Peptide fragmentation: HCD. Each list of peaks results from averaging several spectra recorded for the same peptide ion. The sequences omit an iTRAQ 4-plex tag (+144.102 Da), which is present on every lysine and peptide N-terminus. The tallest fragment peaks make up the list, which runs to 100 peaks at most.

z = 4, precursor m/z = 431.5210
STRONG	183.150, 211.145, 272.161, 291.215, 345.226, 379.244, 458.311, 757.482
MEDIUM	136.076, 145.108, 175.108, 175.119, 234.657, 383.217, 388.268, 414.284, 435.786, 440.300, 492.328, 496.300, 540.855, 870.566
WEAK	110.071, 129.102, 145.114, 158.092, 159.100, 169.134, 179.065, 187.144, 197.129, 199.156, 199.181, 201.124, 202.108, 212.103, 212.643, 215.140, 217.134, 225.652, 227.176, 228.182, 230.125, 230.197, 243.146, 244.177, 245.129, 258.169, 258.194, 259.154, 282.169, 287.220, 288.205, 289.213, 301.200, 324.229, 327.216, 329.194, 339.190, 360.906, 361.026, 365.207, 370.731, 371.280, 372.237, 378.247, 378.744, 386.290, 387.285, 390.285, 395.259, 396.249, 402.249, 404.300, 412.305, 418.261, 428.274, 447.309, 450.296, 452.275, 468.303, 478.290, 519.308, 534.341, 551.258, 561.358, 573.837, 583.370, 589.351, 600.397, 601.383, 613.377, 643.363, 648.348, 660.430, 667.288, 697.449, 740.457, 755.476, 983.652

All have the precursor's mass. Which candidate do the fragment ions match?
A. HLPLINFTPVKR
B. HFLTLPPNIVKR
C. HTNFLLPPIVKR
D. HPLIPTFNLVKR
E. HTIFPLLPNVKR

(E)
Matched fragment ions of the b and y series: 5 for A, 10 for B, 5 for C, 5 for D and 15 for E.

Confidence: 0.99
Matched peaks: 379.244 is y(5)++ | 757.482 is y(5) | 435.786 is y(6)++ | 540.855 is y(8)++ | 175.119 is y(1) | 383.217 is b(2) | 496.300 is b(3) | 145.108 is intact tag | 492.328 is y(7)++ | 870.566 is y(6) | 589.351 is b(9)++ | 365.207 is b(2)-H2O | 478.290 is b(3)-H2O | 740.457 is y(5)-NH3 | 282.169 is b(1) | 643.363 is b(4) | 983.652 is y(7) | 660.430 is y(4) | 360.906 is y(8)+++ | 583.370 is int(PNVK) | 110.071 is imm(H) | 324.229 is int(PLL) | 468.303 is a(3) | 158.092 is y(1)-NH3 | 370.731 is y(5)-NH3++